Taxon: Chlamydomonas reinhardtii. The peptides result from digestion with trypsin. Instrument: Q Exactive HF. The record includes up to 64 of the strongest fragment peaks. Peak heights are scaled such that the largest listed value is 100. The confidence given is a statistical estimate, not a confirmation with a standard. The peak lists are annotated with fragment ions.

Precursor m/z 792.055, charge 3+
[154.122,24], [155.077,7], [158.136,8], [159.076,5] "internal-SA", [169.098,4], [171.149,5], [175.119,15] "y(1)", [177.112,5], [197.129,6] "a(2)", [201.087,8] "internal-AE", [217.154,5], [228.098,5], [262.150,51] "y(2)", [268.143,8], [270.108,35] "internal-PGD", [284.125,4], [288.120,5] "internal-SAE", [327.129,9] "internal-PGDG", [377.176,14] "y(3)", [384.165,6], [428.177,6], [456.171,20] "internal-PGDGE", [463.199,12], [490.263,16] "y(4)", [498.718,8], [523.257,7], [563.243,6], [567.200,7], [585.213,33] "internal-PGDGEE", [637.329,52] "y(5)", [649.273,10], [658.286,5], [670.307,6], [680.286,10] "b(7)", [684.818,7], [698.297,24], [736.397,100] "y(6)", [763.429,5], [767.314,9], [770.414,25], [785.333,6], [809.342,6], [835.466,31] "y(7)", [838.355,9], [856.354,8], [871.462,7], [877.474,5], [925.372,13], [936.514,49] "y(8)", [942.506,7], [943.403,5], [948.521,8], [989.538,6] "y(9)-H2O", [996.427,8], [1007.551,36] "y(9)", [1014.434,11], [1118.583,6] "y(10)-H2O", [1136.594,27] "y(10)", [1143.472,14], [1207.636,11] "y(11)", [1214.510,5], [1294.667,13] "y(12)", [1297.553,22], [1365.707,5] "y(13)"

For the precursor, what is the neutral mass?
2373.143 Da, from (m/z − 1.00728) × 3.

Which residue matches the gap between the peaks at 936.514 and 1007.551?
The difference is 71.037, which corresponds to alanine (A), residue mass 71.037.

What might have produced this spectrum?
(-17.03)-QLPGDGEELSASAEATVVFLDSR (99%)

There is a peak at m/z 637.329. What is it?
m/z: 637.329 | Ion: y(5) | Description: the last 5 residues (FLDSR), charge 1+

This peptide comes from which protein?
Uncharacterized protein (CHLRE_04g213761v5, A0A2K3DT96), residues 169 to 191.